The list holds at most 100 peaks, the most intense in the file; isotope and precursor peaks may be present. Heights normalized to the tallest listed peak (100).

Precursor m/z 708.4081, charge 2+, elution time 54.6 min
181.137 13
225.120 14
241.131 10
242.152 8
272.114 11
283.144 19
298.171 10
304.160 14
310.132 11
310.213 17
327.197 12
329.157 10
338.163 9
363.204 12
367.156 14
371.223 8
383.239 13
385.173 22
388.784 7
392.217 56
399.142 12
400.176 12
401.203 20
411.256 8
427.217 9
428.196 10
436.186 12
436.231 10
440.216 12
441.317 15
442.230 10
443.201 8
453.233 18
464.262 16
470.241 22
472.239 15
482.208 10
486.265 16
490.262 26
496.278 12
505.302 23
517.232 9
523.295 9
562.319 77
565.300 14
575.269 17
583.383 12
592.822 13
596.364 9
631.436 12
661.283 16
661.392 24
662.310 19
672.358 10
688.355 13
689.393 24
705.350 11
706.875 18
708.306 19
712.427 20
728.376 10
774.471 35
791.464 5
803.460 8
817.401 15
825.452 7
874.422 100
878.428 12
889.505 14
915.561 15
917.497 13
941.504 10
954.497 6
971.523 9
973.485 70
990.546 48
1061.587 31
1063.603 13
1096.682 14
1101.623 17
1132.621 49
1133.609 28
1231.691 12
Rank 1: ALVAATDLVGLTSGK - high
Mods: none | Molecular formula: C62H110N16O21 | Calculated monoisotopic mass: 1414.8031 Da | Error: -1.1 ppm | Intensity explained: 27% | Cleavages seen: 10 of 14 | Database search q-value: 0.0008
Annotated peaks: y4 at 392.217; y5 at 505.302; y6 at 562.319; y7 at 661.392; y8 at 774.471; y9 at 889.505; y10 at 990.546; y11 at 1061.587; y12 at 1132.621; y13 at 1231.691; internal VAA at 242.152; internal ATDL at 401.203

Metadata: Taxonomy: Arabidopsis thaliana. The study asks how the kinetochore protein KNL2 is degraded in Arabidopsis and tests the role of the APC/C ubiquitin ligase. Tagged KNL2 was affinity-purified from Arabidopsis suspension cells, and the co-purified proteins were identified by gel-based LC-MS/MS to find interaction partners, including ubiquitin-pathway proteins. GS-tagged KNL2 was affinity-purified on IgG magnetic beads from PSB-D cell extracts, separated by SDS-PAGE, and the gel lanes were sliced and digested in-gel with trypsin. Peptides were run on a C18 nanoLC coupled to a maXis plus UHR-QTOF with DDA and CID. Proteolysis was carried out with trypsin. Measurements were performed with maXis as the instrument.